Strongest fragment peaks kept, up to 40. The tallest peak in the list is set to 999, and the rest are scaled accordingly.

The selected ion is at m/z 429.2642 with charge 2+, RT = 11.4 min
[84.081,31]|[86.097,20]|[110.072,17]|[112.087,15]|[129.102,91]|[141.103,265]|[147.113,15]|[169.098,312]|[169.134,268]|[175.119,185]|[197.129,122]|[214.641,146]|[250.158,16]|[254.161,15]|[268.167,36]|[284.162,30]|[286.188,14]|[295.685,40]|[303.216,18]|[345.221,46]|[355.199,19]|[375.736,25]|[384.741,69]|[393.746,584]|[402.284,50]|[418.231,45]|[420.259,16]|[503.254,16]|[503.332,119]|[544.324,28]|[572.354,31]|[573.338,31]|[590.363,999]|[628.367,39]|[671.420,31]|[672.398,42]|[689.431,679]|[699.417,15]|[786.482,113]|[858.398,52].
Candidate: APVSTVKR - 0.99
Calculated mass: 856.5131 Da | Precursor error: +0.9 ppm | Bonds covered: 7 of 7 | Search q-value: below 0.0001 | Protein match: Ribosomal protein RPL32 (RPL32, A0A125YTP4) | Residues: 2-9 | Neutral mass: 856.514 Da | Order taken from the database: none
Fragment assignments:
[84.081,31] (imm. K-NH3)|[86.097,20] (unknown)|[110.072,17] (unknown)|[112.087,15] (imm. R-NH3)|[129.102,91] (unknown)|[141.103,265] (a2)|[147.113,15] (unknown)|[169.098,312] (b2)|[169.134,268] (internal PV-CO)|[175.119,185] (y1)|[197.129,122] (internal PV)|[214.641,146] (unknown)|[250.158,16] (b3-H2O)|[254.161,15] (unknown)|[268.167,36] (b3)|[284.162,30] (internal PVS)|[286.188,14] (y2-NH3)|[295.685,40] (y5^2)|[303.216,18] (y2)|[345.221,46] (y6^2)|[355.199,19] (b4)|[375.736,25] (unknown)|[384.741,69] (y7-H2O^2)|[393.746,584] (y7^2)|[402.284,50] (y3)|[418.231,45] (unknown)|[420.259,16] (prec-H2O^2)|[503.254,16] (unknown)|[503.332,119] (y4)|[544.324,28] (unknown)|[572.354,31] (y5-H2O)|[573.338,31] (y5-NH3)|[590.363,999] (y5)|[628.367,39] (unknown)|[671.420,31] (y6-H2O)|[672.398,42] (y6-NH3)|[689.431,679] (y6)|[699.417,15] (unknown)|[786.482,113] (y7)|[858.398,52] (unknown).

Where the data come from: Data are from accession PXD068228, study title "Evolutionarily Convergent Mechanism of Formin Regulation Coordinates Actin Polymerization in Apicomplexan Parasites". Source species: Toxoplasma gondii ME49. Sample conditions: strain: ME49; extract: in-gel tryptic digest. Proteins were subjected to digestion with trypsin. Instrument of acquisition: Orbitrap Eclipse.